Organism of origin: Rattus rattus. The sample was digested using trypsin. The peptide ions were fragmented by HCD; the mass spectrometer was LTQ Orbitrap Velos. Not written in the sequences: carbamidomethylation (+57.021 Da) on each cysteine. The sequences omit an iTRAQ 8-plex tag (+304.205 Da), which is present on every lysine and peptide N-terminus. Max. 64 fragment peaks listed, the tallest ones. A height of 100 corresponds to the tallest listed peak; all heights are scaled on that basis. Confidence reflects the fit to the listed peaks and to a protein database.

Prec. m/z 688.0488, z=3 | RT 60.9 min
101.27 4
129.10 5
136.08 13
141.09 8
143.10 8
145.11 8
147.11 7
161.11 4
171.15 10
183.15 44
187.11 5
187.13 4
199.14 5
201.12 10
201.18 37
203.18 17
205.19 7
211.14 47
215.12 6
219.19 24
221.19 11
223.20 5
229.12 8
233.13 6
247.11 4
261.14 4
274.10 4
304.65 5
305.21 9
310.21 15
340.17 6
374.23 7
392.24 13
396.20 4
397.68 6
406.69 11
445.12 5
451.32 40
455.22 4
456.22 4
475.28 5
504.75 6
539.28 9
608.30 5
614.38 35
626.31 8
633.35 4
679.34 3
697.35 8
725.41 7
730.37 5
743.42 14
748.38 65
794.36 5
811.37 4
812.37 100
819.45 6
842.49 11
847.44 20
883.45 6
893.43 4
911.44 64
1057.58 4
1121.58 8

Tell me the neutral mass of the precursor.
2061.125 Da, from (m/z − 1.00728) × 3.

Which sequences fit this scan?
1) SM(+15.99)SADVPLVVEYK: 99%

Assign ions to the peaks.
m/z 812.37: b5
m/z 748.38: b5-CH4SO
m/z 911.44: b6
m/z 211.14: PL internal
m/z 183.15: PL-CO internal
m/z 451.32: y1
m/z 614.38: y2
m/z 847.44: b6-CH4SO
m/z 310.21: VPL internal
m/z 743.42: y3
m/z 136.08: imm. Y
m/z 392.24: b1
m/z 842.49: y4
m/z 171.15: VV-CO internal
m/z 201.12: VE-CO internal
m/z 305.21: whole tag
m/z 539.28: b2
m/z 697.35: b4
m/z 1121.58: b8
m/z 626.31: b3
m/z 229.12: VE internal
m/z 725.41: y3-H2O
m/z 883.45: a6
m/z 199.14: VV internal
m/z 608.30: b3-H2O
m/z 475.28: b2-CH4SO
m/z 794.36: b5-H2O
m/z 1057.58: b8-CH4SO
m/z 633.35: b4-CH4SO
m/z 274.10: SAD internal
m/z 893.43: b6-H2O
m/z 679.34: b4-H2O

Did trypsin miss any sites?
No.

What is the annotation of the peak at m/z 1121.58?
m/z 1121.58 = b8; the first 8 residues (SMSADVPL), charge 1+.